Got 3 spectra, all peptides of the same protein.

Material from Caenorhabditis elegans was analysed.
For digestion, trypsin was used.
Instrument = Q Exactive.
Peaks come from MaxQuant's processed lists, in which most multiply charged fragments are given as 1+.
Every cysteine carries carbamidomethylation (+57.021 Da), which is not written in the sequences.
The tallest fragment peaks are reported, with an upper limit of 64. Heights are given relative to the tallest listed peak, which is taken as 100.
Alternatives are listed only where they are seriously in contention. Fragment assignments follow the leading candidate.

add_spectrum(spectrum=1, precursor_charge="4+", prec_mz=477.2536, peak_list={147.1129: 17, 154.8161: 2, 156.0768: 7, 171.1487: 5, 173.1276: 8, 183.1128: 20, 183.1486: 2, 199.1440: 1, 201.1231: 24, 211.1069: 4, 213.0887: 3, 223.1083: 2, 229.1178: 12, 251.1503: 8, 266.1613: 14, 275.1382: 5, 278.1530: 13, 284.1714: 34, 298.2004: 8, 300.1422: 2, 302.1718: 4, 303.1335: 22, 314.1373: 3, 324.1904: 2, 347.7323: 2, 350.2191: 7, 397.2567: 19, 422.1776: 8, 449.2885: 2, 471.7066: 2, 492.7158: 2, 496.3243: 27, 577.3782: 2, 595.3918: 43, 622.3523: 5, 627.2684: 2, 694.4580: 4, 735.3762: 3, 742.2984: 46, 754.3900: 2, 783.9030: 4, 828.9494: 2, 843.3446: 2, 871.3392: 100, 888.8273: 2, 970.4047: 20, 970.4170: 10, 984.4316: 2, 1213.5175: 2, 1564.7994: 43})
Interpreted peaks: 147.1129 -> y1 +K, 284.1714 -> y2 +H, 397.2567 -> y3 +I, 496.3243 -> y4 +V, 595.3918 -> y5 +V, 298.2004 -> y5 2+, 694.4580 -> y6 +V, 347.7323 -> y6 2+, 1564.7994 -> y13, 229.1178 -> b2 +EV, 266.1613 -> y2-H2O, 211.1069 -> b2-H2O, 324.1904 -> b3-H2O, 201.1231 -> a2, 171.1487 -> int(VV-CO), 199.1440 -> int(VV), 213.0887 -> int(PD), 251.1503 -> int(IH), 350.2191 -> int(VIH), 449.2885 -> int(VVIH), 627.2684 -> int(PDREE), 742.2984 -> int(PDREED)
Proposed peptides: {"EVIPDREEDEVVVIHK": "near certain, 99%"}

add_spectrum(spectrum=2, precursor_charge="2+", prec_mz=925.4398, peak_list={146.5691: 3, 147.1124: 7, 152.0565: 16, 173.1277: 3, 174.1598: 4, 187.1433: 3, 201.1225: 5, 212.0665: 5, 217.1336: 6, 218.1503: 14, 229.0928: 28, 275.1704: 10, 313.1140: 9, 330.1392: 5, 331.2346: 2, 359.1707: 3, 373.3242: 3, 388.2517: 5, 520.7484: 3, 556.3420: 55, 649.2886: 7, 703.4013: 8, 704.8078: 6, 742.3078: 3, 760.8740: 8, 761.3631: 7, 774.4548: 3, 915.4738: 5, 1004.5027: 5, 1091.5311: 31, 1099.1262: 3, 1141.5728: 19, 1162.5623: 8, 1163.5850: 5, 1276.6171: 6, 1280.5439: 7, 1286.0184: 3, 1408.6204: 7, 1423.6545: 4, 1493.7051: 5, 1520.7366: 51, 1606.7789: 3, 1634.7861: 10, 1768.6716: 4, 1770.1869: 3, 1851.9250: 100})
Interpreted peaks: 147.1124 -> y1 +K, 218.1503 -> y2 +A, 275.1704 -> y3 +G, 388.2517 -> y4 +L, 556.3420 -> y6 +PA, 703.4013 -> y7 +F, 774.4548 -> y8 +A, 1004.5027 -> y10 +DD, 1091.5311 -> y11 +S, 1162.5623 -> y12 +A, 1276.6171 -> y13 +N, 1520.7366 -> y15 +PF, 760.8740 -> y15 2+, 229.0928 -> b2 +NN, 330.1392 -> b3 +T, 201.1225 -> y2-NH3, 212.0665 -> b2-NH3, 313.1140 -> b3-NH3, 742.3078 -> b7-NH3, 359.1707 -> int(PFN)
Proposed peptides: {"NNTPFNASDDAFPALGAK": "near certain, 99%"}

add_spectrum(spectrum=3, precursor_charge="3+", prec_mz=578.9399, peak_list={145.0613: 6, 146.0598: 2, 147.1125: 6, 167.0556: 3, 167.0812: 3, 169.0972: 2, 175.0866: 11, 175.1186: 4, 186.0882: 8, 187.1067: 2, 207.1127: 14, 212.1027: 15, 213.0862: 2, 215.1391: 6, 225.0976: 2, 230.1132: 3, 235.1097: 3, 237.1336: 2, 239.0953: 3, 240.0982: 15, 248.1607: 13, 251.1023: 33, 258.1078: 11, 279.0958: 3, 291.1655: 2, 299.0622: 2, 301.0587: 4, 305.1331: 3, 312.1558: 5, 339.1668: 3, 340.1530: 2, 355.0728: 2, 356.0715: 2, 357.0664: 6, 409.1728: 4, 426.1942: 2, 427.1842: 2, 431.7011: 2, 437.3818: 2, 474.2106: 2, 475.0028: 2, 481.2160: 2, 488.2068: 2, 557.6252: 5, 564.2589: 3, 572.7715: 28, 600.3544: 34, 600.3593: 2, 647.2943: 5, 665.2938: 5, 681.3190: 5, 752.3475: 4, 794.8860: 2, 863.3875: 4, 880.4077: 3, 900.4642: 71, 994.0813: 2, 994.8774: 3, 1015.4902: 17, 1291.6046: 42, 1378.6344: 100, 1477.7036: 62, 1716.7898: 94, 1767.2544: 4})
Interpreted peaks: 175.1186 -> y1 +R, 600.3593 -> y5, 900.4642 -> y8 +GQD, 1015.4902 -> y9 +D, 572.7715 -> y10 2+ +E, 1291.6046 -> y11 +F, 1378.6344 -> y12 +S, 1477.7036 -> y13 +V, 258.1078 -> b2 +QE, 564.2589 -> y10-NH3 2+, 240.0982 -> b2-H2O, 339.1668 -> b3-H2O, 340.1530 -> b3-NH3, 426.1942 -> b4-H2O, 427.1842 -> b4-NH3, 230.1132 -> a2, 169.0972 -> int(AP), 186.0882 -> int(GQ), 187.1067 -> int(VS), 207.1127 -> int(SF-CO), 235.1097 -> int(SF)
Proposed peptides: {"QEVSFEDGQDTRAPR": "near certain, 99%"}

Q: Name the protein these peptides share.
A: Hyaluronan/mRNA-binding protein domain-containing protein (vig-1, H2KYR1).

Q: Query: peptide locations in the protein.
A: QEVSFEDGQDTRAPR (140-154), EVIPDREEDEVVVIHK (291-306), NNTPFNASDDAFPALGAK (361-378).

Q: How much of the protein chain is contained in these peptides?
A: Together they cover 49 out of 378 residues (13%).